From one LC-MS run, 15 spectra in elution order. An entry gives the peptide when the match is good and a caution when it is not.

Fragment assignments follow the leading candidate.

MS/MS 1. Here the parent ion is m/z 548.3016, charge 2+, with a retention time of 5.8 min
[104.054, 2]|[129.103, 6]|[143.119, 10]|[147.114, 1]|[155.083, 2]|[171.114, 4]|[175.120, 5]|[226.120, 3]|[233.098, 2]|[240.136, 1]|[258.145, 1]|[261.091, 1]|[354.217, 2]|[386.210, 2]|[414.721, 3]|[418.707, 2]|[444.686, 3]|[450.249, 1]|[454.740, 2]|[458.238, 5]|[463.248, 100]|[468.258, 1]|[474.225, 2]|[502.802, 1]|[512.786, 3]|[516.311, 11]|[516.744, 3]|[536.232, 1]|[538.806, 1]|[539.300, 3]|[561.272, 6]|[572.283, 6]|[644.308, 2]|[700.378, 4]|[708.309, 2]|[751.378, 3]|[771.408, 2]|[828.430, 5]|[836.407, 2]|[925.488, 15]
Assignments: 175.120 -> y1, 458.238 -> y4, 572.283 -> y5, 700.378 -> y6, 771.408 -> y7, 386.210 -> y7 2+, 828.430 -> y8, 414.721 -> y8 2+, 925.488 -> y9, 463.248 -> y9 2+, 512.786 -> y10 2+, 171.114 -> b2, 454.740 -> y9-NH3 2+, 143.119 -> a2, 539.300 -> precursor-H2O 2+, 155.083 -> int PG, 226.120 -> int PGA, 354.217 -> int PGAK, 468.258 -> int PGAKN
What it could be:
* AVPGAKNPADR (99%)

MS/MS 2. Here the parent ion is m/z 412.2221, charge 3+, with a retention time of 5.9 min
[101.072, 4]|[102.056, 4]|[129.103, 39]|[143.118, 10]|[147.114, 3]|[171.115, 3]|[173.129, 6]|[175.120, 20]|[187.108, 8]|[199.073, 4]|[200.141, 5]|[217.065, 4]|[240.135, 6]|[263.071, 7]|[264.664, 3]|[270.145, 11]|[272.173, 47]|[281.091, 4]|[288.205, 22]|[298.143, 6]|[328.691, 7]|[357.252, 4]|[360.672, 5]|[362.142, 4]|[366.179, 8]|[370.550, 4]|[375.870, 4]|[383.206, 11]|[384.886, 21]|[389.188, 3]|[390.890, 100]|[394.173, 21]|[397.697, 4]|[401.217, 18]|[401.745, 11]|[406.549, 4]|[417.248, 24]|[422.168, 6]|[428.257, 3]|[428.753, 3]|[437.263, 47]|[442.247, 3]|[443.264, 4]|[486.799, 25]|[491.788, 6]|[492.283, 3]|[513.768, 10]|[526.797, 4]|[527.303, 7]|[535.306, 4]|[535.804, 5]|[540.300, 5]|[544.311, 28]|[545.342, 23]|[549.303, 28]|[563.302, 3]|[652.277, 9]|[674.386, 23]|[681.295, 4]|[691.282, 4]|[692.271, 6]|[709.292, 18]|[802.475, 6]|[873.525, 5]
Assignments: 175.120 -> y1, 288.205 -> y2, 417.248 -> y3, 545.342 -> y4, 674.386 -> y5, 802.475 -> y6, 401.745 -> y6 2+, 873.525 -> y7, 437.263 -> y7 2+, 486.799 -> y8 2+, 544.311 -> y9 2+, 263.071 -> b2, 362.142 -> b3, 264.664 -> y4-NH3 2+, 328.691 -> y5-H2O 2+, 428.257 -> y7-H2O 2+, 428.753 -> y7-NH3 2+, 535.306 -> y9-H2O 2+, 199.073 -> b2-CH4SO, 298.143 -> b3-CH4SO, 390.890 -> precursor-CH4SO 3+, 406.549 -> precursor-NH3 3+, 102.056 -> imm. E, 535.804 -> y9-H2O 2+ 13C
What it could be:
* M[Oxidation]DVAKEKELR (99%)

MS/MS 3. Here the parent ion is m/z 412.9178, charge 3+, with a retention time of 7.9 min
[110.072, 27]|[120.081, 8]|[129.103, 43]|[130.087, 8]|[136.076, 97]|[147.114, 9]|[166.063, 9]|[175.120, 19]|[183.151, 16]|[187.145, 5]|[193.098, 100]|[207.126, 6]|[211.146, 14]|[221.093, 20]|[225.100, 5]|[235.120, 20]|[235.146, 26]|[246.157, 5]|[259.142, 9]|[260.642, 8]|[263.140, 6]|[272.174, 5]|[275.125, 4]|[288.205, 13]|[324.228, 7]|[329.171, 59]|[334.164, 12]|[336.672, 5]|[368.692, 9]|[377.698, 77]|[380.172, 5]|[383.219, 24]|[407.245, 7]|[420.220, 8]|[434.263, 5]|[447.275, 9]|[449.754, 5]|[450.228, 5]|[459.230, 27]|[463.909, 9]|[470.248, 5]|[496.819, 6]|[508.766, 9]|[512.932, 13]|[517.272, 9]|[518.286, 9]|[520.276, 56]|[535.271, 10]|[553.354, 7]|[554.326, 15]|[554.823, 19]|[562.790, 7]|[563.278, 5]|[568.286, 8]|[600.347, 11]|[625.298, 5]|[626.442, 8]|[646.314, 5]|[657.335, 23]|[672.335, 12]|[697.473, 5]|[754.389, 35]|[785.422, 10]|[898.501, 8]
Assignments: 147.114 -> y1, 535.271 -> y5, 672.335 -> y6, 336.672 -> y6 2+, 785.422 -> y7, 898.501 -> y8, 449.754 -> y8 2+, 554.823 -> y10 2+, 129.103 -> y1-H2O, 130.087 -> y1-NH3, 517.272 -> y5-H2O, 407.245 -> precursor-NH3 3+, 110.072 -> imm. H
What it could be:
* KPLILHESTAK (90%)
Probable second peptide in the scan: GYVYPHHHAR [z=3] - 175.120 -> y1, 221.093 -> b2, 246.157 -> y2, 383.219 -> y3, 520.276 -> y4, 657.335 -> y5, 754.389 -> y6

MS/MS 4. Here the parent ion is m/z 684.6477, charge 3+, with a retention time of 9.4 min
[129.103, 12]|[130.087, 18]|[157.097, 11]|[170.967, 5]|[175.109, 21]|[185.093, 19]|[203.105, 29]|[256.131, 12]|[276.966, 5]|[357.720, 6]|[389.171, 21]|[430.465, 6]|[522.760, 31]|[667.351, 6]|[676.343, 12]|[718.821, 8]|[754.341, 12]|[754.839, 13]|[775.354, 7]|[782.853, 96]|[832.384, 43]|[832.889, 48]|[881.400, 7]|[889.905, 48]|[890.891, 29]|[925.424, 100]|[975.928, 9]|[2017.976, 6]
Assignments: 522.760 -> y8 2+, 718.821 -> y11 2+, 754.341 -> y12 2+, 782.853 -> y13 2+, 832.384 -> y14 2+, 889.905 -> y15 2+, 925.424 -> y16 2+, 975.928 -> y17 2+, 203.105 -> b2, 389.171 -> b4, 881.400 -> y15-NH3 2+, 185.093 -> b2-H2O, 256.131 -> b3-H2O, 175.109 -> a2, 129.103 -> int VG-CO, 157.097 -> int VG, 754.839 -> y12 2+ 13C, 832.889 -> y14 2+ 13C
What it could be:
* TTADVGANYDSHREQTMR (90%)

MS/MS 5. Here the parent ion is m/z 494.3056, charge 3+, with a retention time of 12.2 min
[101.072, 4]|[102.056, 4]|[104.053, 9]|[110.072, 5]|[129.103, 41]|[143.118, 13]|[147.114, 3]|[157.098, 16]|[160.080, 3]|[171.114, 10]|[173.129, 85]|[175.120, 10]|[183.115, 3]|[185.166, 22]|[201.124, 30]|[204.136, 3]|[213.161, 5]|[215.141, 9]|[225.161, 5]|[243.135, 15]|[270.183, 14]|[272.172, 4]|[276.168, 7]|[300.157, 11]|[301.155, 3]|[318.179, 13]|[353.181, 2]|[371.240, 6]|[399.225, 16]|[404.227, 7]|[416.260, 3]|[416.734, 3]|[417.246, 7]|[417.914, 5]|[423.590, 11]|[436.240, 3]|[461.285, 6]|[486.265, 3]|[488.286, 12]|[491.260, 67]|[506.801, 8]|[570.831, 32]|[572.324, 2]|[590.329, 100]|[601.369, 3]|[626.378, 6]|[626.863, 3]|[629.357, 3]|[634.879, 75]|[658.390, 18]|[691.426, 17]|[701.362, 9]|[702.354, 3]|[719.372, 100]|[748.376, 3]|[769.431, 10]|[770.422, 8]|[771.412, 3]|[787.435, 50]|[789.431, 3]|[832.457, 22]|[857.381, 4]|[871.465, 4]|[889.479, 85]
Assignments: 175.120 -> y1, 272.172 -> y2, 506.801 -> y8 2+, 570.831 -> y9 2+, 634.879 -> y10 2+, 423.590 -> y10 3+, 691.426 -> y11 2+, 461.285 -> y11 3+, 213.161 -> b2, 185.166 -> a2, 101.072 -> imm. Q, 102.056 -> imm. E
What it could be:
* VIKQTIRQELPR (99%)
Probable second peptide in the scan: VGLEVSQTR [z=2] - 157.098 -> b2, 270.183 -> b3, 276.168 -> y2, 399.225 -> b4, 404.227 -> y3, 491.260 -> y4, 590.329 -> y5, 719.372 -> y6, 832.457 -> y7, 889.479 -> y8

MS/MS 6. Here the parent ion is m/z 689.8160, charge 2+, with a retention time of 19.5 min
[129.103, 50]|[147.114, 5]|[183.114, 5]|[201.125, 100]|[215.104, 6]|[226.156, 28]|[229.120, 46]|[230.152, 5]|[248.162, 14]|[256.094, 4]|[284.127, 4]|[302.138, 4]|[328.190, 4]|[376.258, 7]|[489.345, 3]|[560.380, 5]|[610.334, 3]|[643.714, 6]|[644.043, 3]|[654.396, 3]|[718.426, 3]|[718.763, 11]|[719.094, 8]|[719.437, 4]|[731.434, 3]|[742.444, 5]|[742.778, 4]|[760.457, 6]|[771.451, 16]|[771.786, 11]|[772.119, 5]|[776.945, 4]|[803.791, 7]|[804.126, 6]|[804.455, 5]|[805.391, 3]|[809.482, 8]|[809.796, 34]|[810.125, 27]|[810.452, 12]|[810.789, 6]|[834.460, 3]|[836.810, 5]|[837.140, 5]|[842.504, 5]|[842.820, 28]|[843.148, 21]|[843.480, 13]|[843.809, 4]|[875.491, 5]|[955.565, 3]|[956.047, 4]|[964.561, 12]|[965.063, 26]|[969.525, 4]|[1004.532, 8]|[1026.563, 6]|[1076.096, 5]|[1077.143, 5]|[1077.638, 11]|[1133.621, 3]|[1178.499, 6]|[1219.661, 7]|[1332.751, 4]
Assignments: 805.391 -> y6, 1178.499 -> y9, 201.125 -> b2, 183.114 -> b2-H2O
What it could be:
* VTDEELEQMER (60%)

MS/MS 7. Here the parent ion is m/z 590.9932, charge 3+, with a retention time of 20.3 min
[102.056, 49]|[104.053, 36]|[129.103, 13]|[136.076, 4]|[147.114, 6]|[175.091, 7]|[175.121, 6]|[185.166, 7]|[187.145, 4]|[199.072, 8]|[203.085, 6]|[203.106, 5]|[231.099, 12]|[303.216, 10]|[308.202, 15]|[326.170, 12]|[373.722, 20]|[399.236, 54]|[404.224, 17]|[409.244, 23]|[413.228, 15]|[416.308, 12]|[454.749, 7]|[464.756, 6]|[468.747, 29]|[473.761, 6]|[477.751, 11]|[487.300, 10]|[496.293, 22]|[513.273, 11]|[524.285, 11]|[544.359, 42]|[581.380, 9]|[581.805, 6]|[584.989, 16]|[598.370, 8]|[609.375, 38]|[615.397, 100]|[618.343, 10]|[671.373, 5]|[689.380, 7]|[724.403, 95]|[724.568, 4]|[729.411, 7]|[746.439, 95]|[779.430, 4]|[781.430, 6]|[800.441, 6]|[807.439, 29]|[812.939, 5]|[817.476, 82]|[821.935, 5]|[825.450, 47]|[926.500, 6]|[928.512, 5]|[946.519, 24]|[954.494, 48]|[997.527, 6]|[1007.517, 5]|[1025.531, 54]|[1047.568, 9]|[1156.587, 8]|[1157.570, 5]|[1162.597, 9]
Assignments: 147.114 -> y1, 303.216 -> y2, 544.359 -> y4, 615.397 -> y5, 308.202 -> y5 2+, 746.439 -> y6, 373.722 -> y6 2+, 817.476 -> y7, 409.244 -> y7 2+, 946.519 -> y8, 473.761 -> y8 2+, 1047.568 -> y9, 524.285 -> y9 2+, 1162.597 -> y10, 581.805 -> y10 2+, 399.236 -> b3, 496.293 -> b4, 609.375 -> b5, 724.403 -> b6, 825.450 -> b7, 413.228 -> b7 2+, 954.494 -> b8, 477.751 -> b8 2+, 1025.531 -> b9, 513.273 -> b9 2+, 812.939 -> b14 2+, 129.103 -> y1-H2O, 598.370 -> y5-NH3, 729.411 -> y6-NH3, 928.512 -> y8-H2O, 464.756 -> y8-H2O 2+, 807.439 -> b7-H2O, 404.224 -> b7-H2O 2+, 468.747 -> b8-H2O 2+, 1007.517 -> b9-H2O, 581.380 -> a5, 926.500 -> a8, 584.989 -> precursor-H2O 3+, 175.091 -> int AM-CO, 203.085 -> int AM, 203.106 -> int TE-CO, 231.099 -> int TE, 102.056 -> imm. E, 104.053 -> imm. M
What it could be:
* RIEPLDTEAMAQIRK (99%)

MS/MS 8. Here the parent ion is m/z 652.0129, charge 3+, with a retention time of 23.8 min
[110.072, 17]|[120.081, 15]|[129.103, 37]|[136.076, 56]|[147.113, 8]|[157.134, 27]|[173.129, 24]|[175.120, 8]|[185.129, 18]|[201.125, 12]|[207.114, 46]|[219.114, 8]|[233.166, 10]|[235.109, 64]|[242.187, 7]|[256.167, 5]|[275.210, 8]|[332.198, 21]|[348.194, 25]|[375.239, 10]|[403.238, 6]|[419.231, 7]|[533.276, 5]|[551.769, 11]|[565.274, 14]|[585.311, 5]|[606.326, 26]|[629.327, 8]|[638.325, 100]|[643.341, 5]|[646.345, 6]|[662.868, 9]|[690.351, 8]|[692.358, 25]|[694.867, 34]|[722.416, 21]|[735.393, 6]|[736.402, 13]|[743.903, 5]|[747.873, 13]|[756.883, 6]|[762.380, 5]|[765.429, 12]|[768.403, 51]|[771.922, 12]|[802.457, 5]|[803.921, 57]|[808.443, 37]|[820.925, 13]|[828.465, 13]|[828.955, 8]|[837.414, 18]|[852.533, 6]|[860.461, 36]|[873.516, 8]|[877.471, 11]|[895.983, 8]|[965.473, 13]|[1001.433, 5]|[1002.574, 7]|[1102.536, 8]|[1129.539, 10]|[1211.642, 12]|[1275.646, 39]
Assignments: 147.113 -> y1, 275.210 -> y2, 1275.646 -> y11, 638.325 -> y11 2+, 694.867 -> y12 2+, 768.403 -> y13 2+, 803.921 -> y14 2+, 860.461 -> y15 2+, 895.983 -> y16 2+, 235.109 -> b2, 348.194 -> b3, 419.231 -> b4, 129.103 -> y1-H2O, 533.276 -> y4-H2O, 1211.642 -> y11-CH4SO, 606.326 -> y11-CH4SO 2+, 662.868 -> y12-CH4SO 2+, 736.402 -> y13-CH4SO 2+, 771.922 -> y14-CH4SO 2+, 828.465 -> y15-CH4SO 2+, 207.114 -> a2, 157.134 -> int AL-CO, 185.129 -> int AL, 219.114 -> int AF, 256.167 -> int ALA, 332.198 -> int LAF, 403.238 -> int ALAF, 120.081 -> imm. F, 136.076 -> imm. Y
What it could be:
* YALAFIPAEARAEM[Oxidation]EKK (99%)
Probable second peptide in the scan: SILKEPAIHQFAEDSIR [z=3] - 175.120 -> y1, 201.125 -> b2, 375.239 -> y3, 837.414 -> y7, 965.473 -> y8, 1102.536 -> y9

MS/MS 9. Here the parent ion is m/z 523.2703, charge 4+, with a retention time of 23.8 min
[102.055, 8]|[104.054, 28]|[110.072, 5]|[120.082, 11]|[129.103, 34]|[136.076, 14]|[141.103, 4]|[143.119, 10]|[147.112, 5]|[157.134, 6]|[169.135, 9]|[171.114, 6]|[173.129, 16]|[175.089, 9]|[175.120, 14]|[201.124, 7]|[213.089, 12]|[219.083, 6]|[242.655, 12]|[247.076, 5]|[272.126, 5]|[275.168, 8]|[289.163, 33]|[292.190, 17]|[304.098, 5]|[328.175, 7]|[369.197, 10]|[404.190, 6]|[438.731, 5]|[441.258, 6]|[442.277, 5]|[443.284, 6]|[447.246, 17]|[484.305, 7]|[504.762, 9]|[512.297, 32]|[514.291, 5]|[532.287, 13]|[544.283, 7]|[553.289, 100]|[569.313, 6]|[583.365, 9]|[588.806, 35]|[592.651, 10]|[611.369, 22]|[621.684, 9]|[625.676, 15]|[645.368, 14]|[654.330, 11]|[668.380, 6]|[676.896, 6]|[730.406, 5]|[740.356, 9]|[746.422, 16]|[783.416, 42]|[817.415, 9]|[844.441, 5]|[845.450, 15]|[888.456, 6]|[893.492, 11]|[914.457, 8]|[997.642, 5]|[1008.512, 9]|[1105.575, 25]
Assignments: 175.120 -> y1, 289.163 -> y2, 404.190 -> y3, 532.287 -> y4, 645.368 -> y5, 746.422 -> y6, 893.492 -> y7, 447.246 -> y7 2+, 1008.512 -> y8, 504.762 -> y8 2+, 1105.575 -> y9, 553.289 -> y9 2+, 369.197 -> y9 3+, 588.806 -> y10 2+, 654.330 -> y11 2+, 740.356 -> y13 2+, 328.175 -> b3, 441.258 -> b4, 512.297 -> b5, 611.369 -> b6, 668.380 -> b7, 783.416 -> b8, 914.457 -> b9, 438.731 -> y7-NH3 2+, 544.283 -> y9-H2O 2+, 484.305 -> a5, 143.119 -> int AV-CO, 171.114 -> int AV, 213.089 -> int PD, 219.083 -> int DM-CO, 247.076 -> int DM, 272.126 -> int VGD, 304.098 -> int GDM, 104.054 -> imm. M, 120.082 -> imm. F
What it could be:
* GNRIAVGDMAPDFTLKDNR (99%)

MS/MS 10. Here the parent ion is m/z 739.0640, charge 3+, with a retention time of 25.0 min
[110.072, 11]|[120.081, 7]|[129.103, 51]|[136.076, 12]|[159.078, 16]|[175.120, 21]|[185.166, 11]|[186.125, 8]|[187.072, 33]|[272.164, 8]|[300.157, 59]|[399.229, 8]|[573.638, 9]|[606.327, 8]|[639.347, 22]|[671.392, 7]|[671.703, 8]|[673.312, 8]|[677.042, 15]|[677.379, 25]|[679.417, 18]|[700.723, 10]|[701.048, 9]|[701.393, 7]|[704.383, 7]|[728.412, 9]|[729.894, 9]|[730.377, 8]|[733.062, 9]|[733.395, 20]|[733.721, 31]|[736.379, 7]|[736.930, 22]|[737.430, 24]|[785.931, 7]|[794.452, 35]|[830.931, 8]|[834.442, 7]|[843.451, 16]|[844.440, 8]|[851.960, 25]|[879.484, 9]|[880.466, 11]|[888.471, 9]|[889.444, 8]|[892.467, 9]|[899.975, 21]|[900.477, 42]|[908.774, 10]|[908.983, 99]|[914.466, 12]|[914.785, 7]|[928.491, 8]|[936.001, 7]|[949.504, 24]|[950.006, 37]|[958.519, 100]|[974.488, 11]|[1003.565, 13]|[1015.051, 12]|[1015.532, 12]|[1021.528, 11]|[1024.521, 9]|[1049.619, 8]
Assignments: 175.120 -> y1, 679.417 -> y12 2+, 736.930 -> y13 2+, 794.452 -> y14 2+, 851.960 -> y15 2+, 908.983 -> y16 2+, 958.519 -> y17 2+, 639.347 -> y17 3+, 1015.051 -> y18 2+, 677.042 -> y18 3+, 700.723 -> y19 3+, 187.072 -> b2, 300.157 -> b3, 399.229 -> b4, 728.412 -> y13-NH3 2+, 785.931 -> y14-NH3 2+, 843.451 -> y15-NH3 2+, 899.975 -> y16-H2O 2+, 900.477 -> y16-NH3 2+, 949.504 -> y17-H2O 2+, 950.006 -> y17-NH3 2+, 159.078 -> a2, 272.164 -> a3, 733.062 -> precursor-H2O 3+, 733.395 -> precursor-NH3 3+, 677.379 -> y18 3+ 13C, 737.430 -> y13 2+ 13C
What it could be:
* DAIVNDDDMIAALRSGRVKR (90%)

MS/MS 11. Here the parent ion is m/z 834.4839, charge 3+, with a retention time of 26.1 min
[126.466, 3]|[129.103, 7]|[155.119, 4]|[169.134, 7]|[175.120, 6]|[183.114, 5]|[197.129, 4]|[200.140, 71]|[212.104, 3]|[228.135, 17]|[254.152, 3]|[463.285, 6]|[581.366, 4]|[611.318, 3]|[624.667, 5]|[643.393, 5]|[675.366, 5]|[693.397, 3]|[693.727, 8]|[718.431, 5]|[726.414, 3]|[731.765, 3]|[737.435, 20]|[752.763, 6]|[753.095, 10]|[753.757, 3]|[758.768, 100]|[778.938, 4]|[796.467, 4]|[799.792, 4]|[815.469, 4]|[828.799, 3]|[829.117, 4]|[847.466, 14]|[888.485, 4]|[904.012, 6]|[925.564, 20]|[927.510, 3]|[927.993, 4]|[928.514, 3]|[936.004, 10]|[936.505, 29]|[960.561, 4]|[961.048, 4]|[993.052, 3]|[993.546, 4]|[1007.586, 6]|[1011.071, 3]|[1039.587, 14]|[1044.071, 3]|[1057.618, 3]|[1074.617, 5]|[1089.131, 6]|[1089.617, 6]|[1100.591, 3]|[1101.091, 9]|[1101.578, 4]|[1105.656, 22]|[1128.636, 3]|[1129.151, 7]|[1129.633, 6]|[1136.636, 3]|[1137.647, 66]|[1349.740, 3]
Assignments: 175.120 -> y1, 643.393 -> y6, 925.564 -> y9, 463.285 -> y9 2+, 778.938 -> y14 2+, 847.466 -> y15 2+, 904.012 -> y16 2+, 960.561 -> y17 2+, 1011.071 -> y18 2+, 1039.587 -> y19 2+, 1089.131 -> y20 2+, 726.414 -> y20 3+, 1137.647 -> y21 2+, 758.768 -> y21 3+, 796.467 -> y22 3+, 228.135 -> b2, 815.469 -> y15-CH4SO 2+, 1007.586 -> y19-CH4SO 2+, 1105.656 -> y21-CH4SO 2+, 1128.636 -> y21-H2O 2+, 200.140 -> a2, 828.799 -> precursor-NH3 3+, 169.134 -> int PV-CO, 197.129 -> int PV, 254.152 -> int PVG, 581.366 -> int PVGTLL
What it could be:
* NIPVGTLLHNIEM[Oxidation]KPGKGAQLVR (90%)

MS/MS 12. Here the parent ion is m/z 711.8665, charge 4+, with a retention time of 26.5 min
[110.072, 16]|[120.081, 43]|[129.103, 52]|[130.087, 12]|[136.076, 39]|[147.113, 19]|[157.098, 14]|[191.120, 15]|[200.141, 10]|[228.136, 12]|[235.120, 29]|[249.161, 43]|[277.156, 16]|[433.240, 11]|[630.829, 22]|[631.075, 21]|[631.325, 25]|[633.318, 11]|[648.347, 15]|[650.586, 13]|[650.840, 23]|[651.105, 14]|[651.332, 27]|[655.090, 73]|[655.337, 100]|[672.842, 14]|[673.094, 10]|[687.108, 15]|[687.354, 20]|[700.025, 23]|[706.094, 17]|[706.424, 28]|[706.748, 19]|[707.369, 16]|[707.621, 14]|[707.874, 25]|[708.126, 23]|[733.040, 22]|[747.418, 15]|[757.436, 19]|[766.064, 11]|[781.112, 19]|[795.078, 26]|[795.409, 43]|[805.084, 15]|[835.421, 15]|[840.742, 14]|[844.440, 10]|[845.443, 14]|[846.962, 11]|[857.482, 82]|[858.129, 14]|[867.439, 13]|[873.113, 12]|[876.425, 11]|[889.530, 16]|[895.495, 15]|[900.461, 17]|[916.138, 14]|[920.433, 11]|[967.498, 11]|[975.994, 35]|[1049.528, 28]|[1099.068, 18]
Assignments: 147.113 -> y1, 433.240 -> y4, 845.443 -> y15 2+, 975.994 -> y18 2+, 1049.528 -> y19 2+, 700.025 -> y19 3+, 1099.068 -> y20 2+, 733.040 -> y20 3+, 766.064 -> y21 3+, 795.078 -> y22 3+, 873.113 -> y24 3+, 655.090 -> y24 4+, 672.842 -> y25 4+, 157.098 -> b2, 228.136 -> b3, 648.347 -> b7, 747.418 -> b8, 876.425 -> b25 3+, 130.087 -> y1-NH3, 129.103 -> a2, 200.141 -> a3, 707.369 -> precursor-H2O 4+, 707.621 -> precursor-NH3 4+, 110.072 -> imm. H, 120.081 -> imm. F, 655.337 -> y24 4+ 13C, 673.094 -> y25 4+ 13C, 707.874 -> precursor-NH3 4+ 13C, 708.126 -> precursor-NH3 4+ 13C2, 795.409 -> y22 3+ 13C
What it could be:
* VGAPHSVVFGGFSAESLRDRINDSQAK (90%)

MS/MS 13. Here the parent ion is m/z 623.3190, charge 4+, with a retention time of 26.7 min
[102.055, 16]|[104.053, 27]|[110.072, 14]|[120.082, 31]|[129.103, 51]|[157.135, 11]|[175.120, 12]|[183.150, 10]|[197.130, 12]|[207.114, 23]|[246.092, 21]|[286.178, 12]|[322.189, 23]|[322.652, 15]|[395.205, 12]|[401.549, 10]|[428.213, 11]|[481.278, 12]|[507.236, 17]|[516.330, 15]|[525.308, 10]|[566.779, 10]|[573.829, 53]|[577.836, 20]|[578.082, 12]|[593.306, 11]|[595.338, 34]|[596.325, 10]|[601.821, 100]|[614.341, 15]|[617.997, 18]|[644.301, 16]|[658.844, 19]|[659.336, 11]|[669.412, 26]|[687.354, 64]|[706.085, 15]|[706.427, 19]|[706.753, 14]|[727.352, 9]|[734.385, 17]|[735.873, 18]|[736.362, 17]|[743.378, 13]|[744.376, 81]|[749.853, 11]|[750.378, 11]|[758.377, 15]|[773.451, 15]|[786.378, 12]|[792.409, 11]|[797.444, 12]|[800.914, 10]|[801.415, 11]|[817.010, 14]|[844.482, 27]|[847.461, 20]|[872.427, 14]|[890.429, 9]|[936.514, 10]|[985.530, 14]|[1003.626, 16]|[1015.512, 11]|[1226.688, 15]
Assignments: 175.120 -> y1, 322.189 -> y2, 601.821 -> y10 2+, 401.549 -> y10 3+, 658.844 -> y11 2+, 687.354 -> y12 2+, 744.376 -> y13 2+, 800.914 -> y14 2+, 890.429 -> b7, 593.306 -> y10-NH3 2+, 792.409 -> y14-NH3 2+, 481.278 -> b4-H2O, 743.378 -> b6-H2O, 872.427 -> b7-H2O, 102.055 -> a1, 428.213 -> int LNEA, 120.082 -> imm. F, 801.415 -> y14 2+ 13C
What it could be:
* EQKIFDELNGNPARLNEAEFR (90%)
Probable second peptide in the scan: GLLERIDTSVAAHSGMGR [z=3] - 507.236 -> y5, 644.301 -> y6, 786.378 -> y8, 1226.688 -> b12

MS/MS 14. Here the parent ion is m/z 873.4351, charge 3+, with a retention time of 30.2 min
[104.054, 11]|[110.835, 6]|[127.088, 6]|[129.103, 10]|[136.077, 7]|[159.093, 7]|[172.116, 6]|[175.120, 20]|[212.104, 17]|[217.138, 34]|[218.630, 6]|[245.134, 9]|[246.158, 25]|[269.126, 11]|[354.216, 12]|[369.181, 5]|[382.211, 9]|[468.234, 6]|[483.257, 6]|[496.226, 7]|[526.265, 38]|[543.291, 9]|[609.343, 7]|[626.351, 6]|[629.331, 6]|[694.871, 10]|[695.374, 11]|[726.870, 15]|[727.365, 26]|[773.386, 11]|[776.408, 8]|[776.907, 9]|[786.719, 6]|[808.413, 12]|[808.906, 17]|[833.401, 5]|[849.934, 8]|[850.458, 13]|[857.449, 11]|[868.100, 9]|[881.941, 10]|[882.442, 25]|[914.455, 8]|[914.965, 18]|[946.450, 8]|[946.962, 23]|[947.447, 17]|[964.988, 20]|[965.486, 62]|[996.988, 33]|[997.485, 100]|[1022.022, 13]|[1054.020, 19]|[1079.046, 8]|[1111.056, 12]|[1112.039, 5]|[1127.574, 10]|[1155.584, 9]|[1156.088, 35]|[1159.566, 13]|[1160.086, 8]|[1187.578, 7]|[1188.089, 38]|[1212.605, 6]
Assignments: 175.120 -> y1, 726.870 -> y12 2+, 808.413 -> y13 2+, 881.941 -> y14 2+, 946.450 -> y15 2+, 996.988 -> y16 2+, 1187.578 -> y20 2+, 245.134 -> b2, 609.343 -> y5-NH3, 694.871 -> y12-CH4SO 2+, 776.408 -> y13-CH4SO 2+, 849.934 -> y14-CH4SO 2+, 964.988 -> y16-CH4SO 2+, 1155.584 -> y20-CH4SO 2+, 496.226 -> b5-NH3, 217.138 -> a2, 104.054 -> imm. M, 136.077 -> imm. Y, 695.374 -> y12-CH4SO 2+ 13C, 727.365 -> y12 2+ 13C, 776.907 -> y13-CH4SO 2+ 13C
What it could be:
* MLGPNITEFYPEEM[Oxidation]PNLPPRTR (90%)

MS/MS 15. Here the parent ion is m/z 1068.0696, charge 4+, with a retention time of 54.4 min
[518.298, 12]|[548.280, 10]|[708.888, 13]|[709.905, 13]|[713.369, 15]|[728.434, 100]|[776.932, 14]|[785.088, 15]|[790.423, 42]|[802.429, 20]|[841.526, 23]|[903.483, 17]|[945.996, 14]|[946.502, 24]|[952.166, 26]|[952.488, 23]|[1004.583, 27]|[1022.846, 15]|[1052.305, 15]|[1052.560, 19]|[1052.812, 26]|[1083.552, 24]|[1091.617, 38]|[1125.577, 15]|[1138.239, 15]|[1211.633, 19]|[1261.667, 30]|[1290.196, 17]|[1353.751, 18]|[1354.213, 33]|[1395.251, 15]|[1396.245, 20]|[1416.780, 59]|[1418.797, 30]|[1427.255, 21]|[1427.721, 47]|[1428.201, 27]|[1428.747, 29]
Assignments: 518.298 -> y4, 728.434 -> y6, 841.526 -> y7, 1004.583 -> y8, 1091.617 -> y9, 1416.780 -> y12, 708.888 -> y12 2+, 790.423 -> b13 2+, 945.996 -> b16 2+, 1125.577 -> b19 2+, 1211.633 -> b21 2+, 946.502 -> b16 2+ 13C
What it could be:
* RRPEPKPNSEQFIPVDM[Oxidation]VITAVGQM[Oxidation]PDLSYLPLTLER (90%)

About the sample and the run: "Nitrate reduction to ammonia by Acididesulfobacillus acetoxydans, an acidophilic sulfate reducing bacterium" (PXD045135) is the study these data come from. The specimen is from Acididesulfobacillus acetoxydans. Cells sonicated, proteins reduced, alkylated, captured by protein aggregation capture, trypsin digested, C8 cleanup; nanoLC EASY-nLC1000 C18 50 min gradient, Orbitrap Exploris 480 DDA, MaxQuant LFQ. Experimental condition: strain: DSM 29876; material: cells; medium: anoxic basal medium with glycerol and yeast extract; time: mid-exponential phase; treatment: sulfate as electron acceptor (20 mM sulfate). Proteolytic enzyme: trypsin. Instrument and fragmentation method: Orbitrap Exploris 480, HCD.